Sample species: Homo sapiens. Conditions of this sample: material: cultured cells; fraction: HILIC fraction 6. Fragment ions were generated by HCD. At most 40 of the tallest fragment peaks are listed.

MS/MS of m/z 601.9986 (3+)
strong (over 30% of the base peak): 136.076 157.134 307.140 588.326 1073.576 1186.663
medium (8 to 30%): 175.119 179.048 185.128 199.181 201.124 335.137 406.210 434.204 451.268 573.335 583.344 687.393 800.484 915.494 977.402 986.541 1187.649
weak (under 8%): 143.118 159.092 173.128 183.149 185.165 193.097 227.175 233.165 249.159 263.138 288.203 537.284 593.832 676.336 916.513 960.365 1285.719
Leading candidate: ALGGGYVLSADLVHYLR - 0.99
Formula: C83H130N22O23 | Error: +3.4 ppm | Explained intensity: 66% | Bond coverage: 12 of 16 | Protein match: Beta-1,3-galactosyltransferase 6 (B3GALT6, Q96L58) | Position in protein: 213-229 | Species: Homo sapiens | Measured neutral mass: 1802.974 Da
Annotation:
| m/z | ion |
|---|---|
| 136.076 | Imm-Y |
| 157.134 | a2 |
| 173.128 | internal LS-CO |
| 175.119 | y1 |
| 185.128 | b2 |
| 201.124 | internal LS |
| 263.138 | internal YV |
| 288.203 | y2 |
| 335.137 | internal GGGY |
| 451.268 | y3 |
| 537.284 | y9^2 |
| 588.326 | y4 |
| 593.832 | y10^2 |
| 687.393 | y5 |
| 800.484 | y6 |
| 915.494 | y7 |
| 986.541 | y8 |
| 1073.576 | y9 |
| 1186.663 | y10 |
| 1285.719 | y11 |